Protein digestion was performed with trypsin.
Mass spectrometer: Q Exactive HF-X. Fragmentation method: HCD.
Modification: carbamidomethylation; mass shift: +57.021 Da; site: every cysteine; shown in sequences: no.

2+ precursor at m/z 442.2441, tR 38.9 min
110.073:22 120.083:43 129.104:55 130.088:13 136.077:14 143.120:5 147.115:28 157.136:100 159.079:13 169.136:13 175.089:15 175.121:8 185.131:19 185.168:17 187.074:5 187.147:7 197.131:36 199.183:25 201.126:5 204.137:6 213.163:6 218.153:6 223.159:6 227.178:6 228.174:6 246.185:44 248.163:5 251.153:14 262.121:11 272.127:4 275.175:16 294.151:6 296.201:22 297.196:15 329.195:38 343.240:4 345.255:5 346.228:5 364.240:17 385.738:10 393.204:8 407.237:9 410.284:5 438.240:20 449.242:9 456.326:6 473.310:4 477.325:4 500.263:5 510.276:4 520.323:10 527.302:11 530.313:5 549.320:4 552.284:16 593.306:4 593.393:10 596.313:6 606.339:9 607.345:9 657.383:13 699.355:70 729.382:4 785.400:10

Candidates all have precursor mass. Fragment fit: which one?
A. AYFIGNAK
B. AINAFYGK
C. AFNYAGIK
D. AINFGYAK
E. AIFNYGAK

(E)
Matched b and y ion counts: 3 for A, 4 for B, 1 for C, 5 for D and 7 for E.

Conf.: near certain, 99%
Matched peaks: 157.136 (a2); 699.355 (y6); 129.104 (y1-H2O); 120.083 (imm(F)); 147.115 (y1); 438.240 (y4); 185.131 (b2); 275.175 (y3); 552.284 (y5); 136.077 (imm(Y)); 130.088 (y1-NH3); 218.153 (y2); 201.126 (y2-NH3)